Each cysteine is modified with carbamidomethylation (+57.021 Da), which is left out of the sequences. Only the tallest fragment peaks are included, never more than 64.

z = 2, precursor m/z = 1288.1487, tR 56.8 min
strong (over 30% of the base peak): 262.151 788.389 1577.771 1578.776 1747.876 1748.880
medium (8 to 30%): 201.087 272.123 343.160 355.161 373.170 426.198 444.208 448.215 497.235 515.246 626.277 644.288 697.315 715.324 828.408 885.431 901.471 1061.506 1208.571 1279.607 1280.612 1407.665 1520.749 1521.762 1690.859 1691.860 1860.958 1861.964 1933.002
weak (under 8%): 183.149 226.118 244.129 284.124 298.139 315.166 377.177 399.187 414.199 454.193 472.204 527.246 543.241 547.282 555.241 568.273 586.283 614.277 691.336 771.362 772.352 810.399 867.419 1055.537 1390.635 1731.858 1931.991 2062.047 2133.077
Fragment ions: 262.151 (y2); 377.177 (y3); 448.215 (y4); 547.282 (y5); 691.336 (y7); 788.389 (y8); 901.471 (y9); 1061.506 (y10); 1208.571 (y11); 1279.607 (y12); 1407.665 (y13); 1520.749 (y14); 1577.771 (y15); 1690.859 (y16); 1747.876 (y17); 1860.958 (y18); 1931.991 (y19); 244.129 (b3); 373.170 (b4); 444.208 (b5); 515.246 (b6); 644.288 (b7); 715.324 (b8); 828.408 (b9); 885.431 (b10); 1055.537 (b12); 771.362 (y8-NH3); 1390.635 (y13-NH3); 226.118 (b3-H2O); 355.161 (b4-H2O); 426.198 (b5-H2O); 497.235 (b6-H2O); 626.277 (b7-H2O); 697.315 (b8-H2O); 810.399 (b9-H2O); 867.419 (b10-H2O); 201.087 (int. AE); 272.123 (int. AAE); 315.166 (int. GSVA); 343.160 (int. AAEA); 527.246 (int. PGSVAD); 1280.612 (y12 13C); 1521.762 (y14 13C); 1578.776 (y15 13C); 1691.860 (y16 13C); 1748.880 (y17 13C); 1861.964 (y18 13C); 1933.002 (y19 13C)
Interpretation: TAAEAAEAIGIGLQAFCIPGSVADSR [0.99]
Chemical formula: C110H179N31O38S
Theoretical neutral mass: 2574.2748 Da
Mass error: +3.1 ppm
Explained intensity: 92%
Bond coverage: 21 of 25
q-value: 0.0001

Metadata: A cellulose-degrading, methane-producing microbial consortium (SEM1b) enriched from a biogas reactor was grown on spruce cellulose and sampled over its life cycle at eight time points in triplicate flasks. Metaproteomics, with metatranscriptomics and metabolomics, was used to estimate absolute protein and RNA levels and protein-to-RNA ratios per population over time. The sample: organism: SEM1b microbial consortium (Ruminiclostridium thermocellum, Coprothermobacter proteolyticus, Methanothermobacter thermautotrophicus and others); material: cells from culture; medium: spruce cellulose medium; time: 13 h. Digest: trypsin. Fragmentation: HCD; instrument: Q Exactive.